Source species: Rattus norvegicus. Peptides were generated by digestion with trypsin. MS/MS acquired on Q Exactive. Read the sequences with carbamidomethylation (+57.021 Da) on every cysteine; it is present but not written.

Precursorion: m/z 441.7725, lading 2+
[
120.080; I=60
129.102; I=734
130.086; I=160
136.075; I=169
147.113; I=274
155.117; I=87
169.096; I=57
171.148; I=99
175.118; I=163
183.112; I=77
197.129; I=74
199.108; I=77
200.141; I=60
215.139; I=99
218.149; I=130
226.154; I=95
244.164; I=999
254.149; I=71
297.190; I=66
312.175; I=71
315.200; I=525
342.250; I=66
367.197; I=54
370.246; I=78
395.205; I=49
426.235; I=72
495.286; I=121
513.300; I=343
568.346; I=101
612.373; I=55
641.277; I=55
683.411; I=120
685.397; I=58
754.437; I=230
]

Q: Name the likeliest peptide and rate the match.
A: KAAVPTPAK
Conf.: 0.99
Alternative assignments: none in contention

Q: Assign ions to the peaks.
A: y1-H2O at 129.102, y1-NH3 at 130.086, y1 at 147.113, PA internal at 169.096, b2-NH3 at 183.112, VP internal at 197.129, PT internal at 199.108, b2 at 200.141, y2 at 218.149, b3-NH3 at 254.149, y3-H2O at 297.190, y3 at 315.200, a4 at 342.250, PTPA internal at 367.197, b4 at 370.246, y5-H2O at 495.286, y5 at 513.300, b6 at 568.346, y6 at 612.373, y7 at 683.411, y8 at 754.437

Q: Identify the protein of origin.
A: Nucleolin (Ncl, P13383), residues 71 to 79 (shared; other genes: 1).

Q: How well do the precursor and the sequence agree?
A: Calculated m/z 441.7740 implies an error of -3.4 ppm.

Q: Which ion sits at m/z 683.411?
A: Assignment for m/z 683.411: y7, i.e. the last 7 residues (AVPTPAK), charge 1+.